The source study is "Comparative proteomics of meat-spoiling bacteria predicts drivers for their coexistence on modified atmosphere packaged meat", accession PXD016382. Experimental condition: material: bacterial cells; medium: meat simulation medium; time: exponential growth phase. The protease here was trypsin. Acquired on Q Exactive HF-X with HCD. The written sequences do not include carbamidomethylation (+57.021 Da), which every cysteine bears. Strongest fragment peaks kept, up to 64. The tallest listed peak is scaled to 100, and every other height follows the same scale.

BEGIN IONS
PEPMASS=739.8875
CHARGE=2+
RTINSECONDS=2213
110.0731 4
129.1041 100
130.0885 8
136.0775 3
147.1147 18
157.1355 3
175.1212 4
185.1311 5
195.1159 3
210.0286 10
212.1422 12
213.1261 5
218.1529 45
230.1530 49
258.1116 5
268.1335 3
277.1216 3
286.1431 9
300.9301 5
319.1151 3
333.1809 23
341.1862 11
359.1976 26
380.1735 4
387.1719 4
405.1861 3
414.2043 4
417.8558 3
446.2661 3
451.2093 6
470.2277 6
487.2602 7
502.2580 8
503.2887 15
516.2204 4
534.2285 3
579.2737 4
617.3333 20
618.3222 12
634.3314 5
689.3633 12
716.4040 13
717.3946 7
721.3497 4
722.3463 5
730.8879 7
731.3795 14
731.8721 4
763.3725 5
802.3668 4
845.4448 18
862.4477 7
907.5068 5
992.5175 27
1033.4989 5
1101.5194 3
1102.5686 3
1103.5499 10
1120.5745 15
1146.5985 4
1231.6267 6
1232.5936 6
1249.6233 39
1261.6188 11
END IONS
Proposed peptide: TKEQFEVNGIDAK 99%
Precursor error: +13.0 ppm
Matched intensity: 81%
Protein match: Class I SAM-dependent rRNA methyltransferase (CKN69_12865, A0A2R8A2A3)
Protein positions: 255-267
Organism: Carnobacterium divergens
Measured neutral mass: 1477.760 Da
Order taken from the database: none
Peak labels: {"129.10": "y1-H2O", "130.09": "y1-NH3", "147.11": "y1", "212.14": "b2-H2O", "213.13": "b2-NH3", "218.15": "y2", "230.15": "b2", "258.11": "EQ internal", "277.12": "FE internal", "286.14": "GID internal", "333.18": "y3", "341.19": "b3-H2O", "359.20": "b3", "446.27": "y4", "470.23": "b4-NH3", "487.26": "b4", "503.29": "y5", "534.23": "EQFE internal", "617.33": "y6", "634.33": "b5", "689.36": "y12++", "716.40": "y7", "730.89": "prec-H2O++", "731.38": "prec-NH3++", "763.37": "b6", "845.44": "y8", "862.45": "b7", "992.52": "y9", "1033.50": "b9", "1102.57": "y10-H2O", "1103.55": "y10-NH3", "1120.57": "y10", "1146.60": "b10", "1232.59": "y11-NH3", "1249.62": "y11", "1261.62": "b11"}